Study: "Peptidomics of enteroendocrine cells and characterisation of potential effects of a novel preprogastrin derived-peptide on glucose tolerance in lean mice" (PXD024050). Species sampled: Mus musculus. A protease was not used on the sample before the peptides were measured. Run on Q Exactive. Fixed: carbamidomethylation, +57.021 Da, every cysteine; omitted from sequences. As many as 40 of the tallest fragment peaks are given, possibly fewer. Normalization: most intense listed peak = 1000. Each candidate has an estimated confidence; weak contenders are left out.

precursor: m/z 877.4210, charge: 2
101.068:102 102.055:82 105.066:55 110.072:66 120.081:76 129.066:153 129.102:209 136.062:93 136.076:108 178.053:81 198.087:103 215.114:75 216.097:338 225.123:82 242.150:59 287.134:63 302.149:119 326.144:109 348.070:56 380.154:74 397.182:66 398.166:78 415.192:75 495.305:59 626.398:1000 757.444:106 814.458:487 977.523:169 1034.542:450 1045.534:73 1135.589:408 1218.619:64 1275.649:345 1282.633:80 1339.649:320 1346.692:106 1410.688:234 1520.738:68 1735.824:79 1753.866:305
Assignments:
  129.066 b(2)
  136.076 Y immonium
  198.087 b(3)-H2O
  216.097 b(3)
  242.150 internal-QI
  287.134 internal-ASQ
  326.144 b(4)-H2O
  397.182 b(5)-H2O
  398.166 b(5)-NH3
  415.192 b(5)
  495.305 internal-PRQI
  626.398 y(5)
  757.444 y(6)
  814.458 y(7)
  977.523 y(8)
  1034.542 y(9)
  1135.589 y(10)
  1275.649 y(12)-CH4SO
  1282.633 y(11)
  1339.649 y(12)
  1346.692 y(13)-CH4SO
  1410.688 y(13)
  1520.738 y(14)-H2O
Possible identities:
* GASQAGM(+15.99)TGYGMPRQIL [confident, 99%]
Molecular formula: C73H120N22O24S2
Monoisotopic mass: 1752.8287 Da
Backbone bonds with an ion: 11 of 16
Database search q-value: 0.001
Source protein: Transgelin-2 (Tagln2, Q9WVA4)
Neutral mass: 1752.827 Da
Residues whose order the peaks leave open: G1-A2, P13-L17